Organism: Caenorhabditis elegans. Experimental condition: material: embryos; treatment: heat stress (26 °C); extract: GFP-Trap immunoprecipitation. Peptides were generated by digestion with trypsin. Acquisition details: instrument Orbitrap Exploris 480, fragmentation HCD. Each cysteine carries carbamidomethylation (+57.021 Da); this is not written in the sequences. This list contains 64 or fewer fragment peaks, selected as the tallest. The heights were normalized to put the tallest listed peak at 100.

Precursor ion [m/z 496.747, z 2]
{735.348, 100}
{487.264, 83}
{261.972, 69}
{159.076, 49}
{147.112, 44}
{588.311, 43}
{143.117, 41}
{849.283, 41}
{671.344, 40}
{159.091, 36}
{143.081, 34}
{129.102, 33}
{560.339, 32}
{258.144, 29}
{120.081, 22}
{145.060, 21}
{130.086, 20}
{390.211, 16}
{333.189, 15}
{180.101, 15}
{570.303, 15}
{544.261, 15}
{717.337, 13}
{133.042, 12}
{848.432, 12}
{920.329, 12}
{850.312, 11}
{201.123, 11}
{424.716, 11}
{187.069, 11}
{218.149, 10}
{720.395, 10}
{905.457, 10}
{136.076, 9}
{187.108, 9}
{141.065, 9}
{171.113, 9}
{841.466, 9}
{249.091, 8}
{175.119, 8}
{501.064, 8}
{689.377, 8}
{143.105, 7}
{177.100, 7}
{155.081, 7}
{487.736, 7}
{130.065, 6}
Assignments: y6 at 735.35, y4 at 487.26, y1 at 147.11, y5 at 588.31, internal GI-CO at 143.12, y6-CH4SO at 671.34, imm W at 159.09, y1-H2O at 129.10, b3 at 258.14, b2 at 145.06, y1-NH3 at 130.09, y3 at 390.21, y2 at 333.19, y5-H2O at 570.30, y6-H2O at 717.34, y7 at 848.43, y7++ at 424.72, y8 at 905.46, internal GI at 171.11, internal M(ox)T at 249.09, internal PG at 155.08, p-H2O++ at 487.74
Candidates:
  SGIM(ox)TPGWK: very high, 99%
Calculated mass: 991.4797 Da | Cleavages seen: 8 of 8 | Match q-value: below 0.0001 | Organism: Caenorhabditis elegans